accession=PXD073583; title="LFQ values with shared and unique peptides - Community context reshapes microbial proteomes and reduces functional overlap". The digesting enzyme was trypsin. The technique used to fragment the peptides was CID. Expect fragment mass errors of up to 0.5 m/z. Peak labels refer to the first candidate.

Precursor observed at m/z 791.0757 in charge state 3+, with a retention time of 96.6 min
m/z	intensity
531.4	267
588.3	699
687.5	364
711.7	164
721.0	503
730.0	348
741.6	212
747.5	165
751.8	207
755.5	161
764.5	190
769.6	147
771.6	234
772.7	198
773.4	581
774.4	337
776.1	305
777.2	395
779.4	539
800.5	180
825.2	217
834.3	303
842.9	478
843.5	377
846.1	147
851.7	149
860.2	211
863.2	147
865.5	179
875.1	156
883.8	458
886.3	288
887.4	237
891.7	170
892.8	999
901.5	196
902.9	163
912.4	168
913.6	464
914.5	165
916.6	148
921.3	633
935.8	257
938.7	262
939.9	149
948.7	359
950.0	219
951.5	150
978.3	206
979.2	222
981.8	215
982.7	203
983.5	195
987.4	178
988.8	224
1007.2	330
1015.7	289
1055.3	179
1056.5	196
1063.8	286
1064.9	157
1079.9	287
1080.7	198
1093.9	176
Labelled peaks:
y5	531.4
y6 +G	588.3
y7 +V	687.5
y9 +IL	913.6
b14 2+	730.0
b16 2+ +IL	842.9
b17 2+ +V	892.8
b18 2+ +G	921.3
b20 2+ +DG	1007.2
b21 2+ +I	1063.8
y8 or y16 2+	800.5
y9 isotope	914.5
Top candidate: HYSAAIEQAETGTVILVGDGIAR (highly likely)
PTMs: none | Formula: C103H167N29O35 | Calculated monoisotopic mass: 2370.2179 Da | Error: -5.3 ppm | Share of listed intensity explained: 30% | Backbone bonds with an ion: 6 of 22 | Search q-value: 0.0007 | Source protein: ATP synthase subunit alpha (atpA, A0A1M6BYB3) | Location: 18-40 | Species: Butyrivibrio fibrisolvens